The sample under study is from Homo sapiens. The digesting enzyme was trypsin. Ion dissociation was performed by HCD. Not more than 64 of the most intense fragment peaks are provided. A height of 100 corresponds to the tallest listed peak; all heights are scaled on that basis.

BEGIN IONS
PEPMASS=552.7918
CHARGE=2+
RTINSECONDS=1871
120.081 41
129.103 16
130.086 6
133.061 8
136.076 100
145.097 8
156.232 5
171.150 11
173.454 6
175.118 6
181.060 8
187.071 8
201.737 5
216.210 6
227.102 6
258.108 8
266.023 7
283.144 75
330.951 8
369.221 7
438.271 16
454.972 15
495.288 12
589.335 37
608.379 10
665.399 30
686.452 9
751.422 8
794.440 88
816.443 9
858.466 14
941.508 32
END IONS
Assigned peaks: 438.27 = y4 | 495.29 = y5 +G | 608.38 = y6 +L | 665.40 = y7 +G | 794.44 = y8 +Q[Deamidated] | 941.51 = y9 +F | 129.10 = y1-H2O | 130.09 = y1-NH3 | 283.14 = a2 | 187.07 = internal-Q[Deamidated]G | 120.08 = Imm-F | 136.08 = Imm-Y
Peptide candidates:
1. YFQ[Deamidated]GLGPPPK - confident, 99%
PTMs: deamidation on Q3 | Calculated monoisotopic mass: 1103.5651 Da | Mass error: +3.5 ppm | Intensity explained: 69% | Cleavages seen: 6 of 9 | Protein match: Interferon regulatory factor 9 (IRF9, Q00978) | Organism: Homo sapiens | Residues the ladder does not order: P7-K10